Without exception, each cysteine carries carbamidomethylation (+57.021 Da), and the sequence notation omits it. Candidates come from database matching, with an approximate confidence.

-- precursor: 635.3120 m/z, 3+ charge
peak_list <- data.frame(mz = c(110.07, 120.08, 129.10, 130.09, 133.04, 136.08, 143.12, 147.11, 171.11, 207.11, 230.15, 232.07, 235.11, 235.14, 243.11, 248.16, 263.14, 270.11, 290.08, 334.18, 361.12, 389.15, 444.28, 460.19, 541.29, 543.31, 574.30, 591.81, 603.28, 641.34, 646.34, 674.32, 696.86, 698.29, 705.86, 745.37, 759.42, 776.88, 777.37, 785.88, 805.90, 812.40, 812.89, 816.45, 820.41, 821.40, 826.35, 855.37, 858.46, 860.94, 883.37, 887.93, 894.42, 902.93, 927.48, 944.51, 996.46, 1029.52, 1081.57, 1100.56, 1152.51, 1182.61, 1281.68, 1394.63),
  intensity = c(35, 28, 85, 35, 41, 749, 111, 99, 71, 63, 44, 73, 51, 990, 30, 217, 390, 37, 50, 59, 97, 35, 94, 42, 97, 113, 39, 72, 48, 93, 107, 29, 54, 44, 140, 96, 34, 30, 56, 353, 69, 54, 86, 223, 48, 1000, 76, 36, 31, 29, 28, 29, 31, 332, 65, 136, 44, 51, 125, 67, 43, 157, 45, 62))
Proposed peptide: VYACEVTHQGLSS(fo)PVTK
Chance of being right: 45%
Close rivals: VYACEVTHQGLS(fo)SPVTK (45%)
Same sequence; the site is what is uncertain.
Precursor neutral mass: 1902.914 Da
Peak annotations under the best match: immonium H (110.07), y1-H2O+ (129.10), y1-NH3+ (130.09), immonium C(cam) (133.04), immonium Y (136.08), internal GL-CO (143.12), y1+ (147.11), internal GL (171.11), internal YA-CO (207.11), y2-H2O+ (230.15), internal AC (232.07), internal YA (235.11), a2+ (235.14), y2+ (248.16), b2+ (263.14), internal CE (290.08), b3+ (334.18), internal ACE (361.12), internal CEV (389.15), y4+ (444.28), internal ACEV (460.19), y10++ (541.29), y11++ (591.81), y12++ (641.34), y6+ (646.34), y13-H2O++ (696.86), y13++ (705.86), y7+ (759.42), y14-H2O++ (776.88), y14-NH3++ (777.37), y14++ (785.88), y15-H2O++ (812.40), y15-NH3++ (812.89), y8+ (816.45), y15++ (821.40), y16-NH3++ (894.42), y16++ (902.93), y9-NH3+ (927.48), y9+ (944.51), y10+ (1081.57), y11+ (1182.61), y12+ (1281.68)

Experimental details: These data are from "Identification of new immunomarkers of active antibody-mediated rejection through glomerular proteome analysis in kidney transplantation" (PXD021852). The sample originates from Homo sapiens. Experimental condition: material: laser-microdissected glomeruli from FFPE kidney allograft biopsy. The digest was prepared with trypsin. Note that the instrument was Orbitrap Fusion Lumos.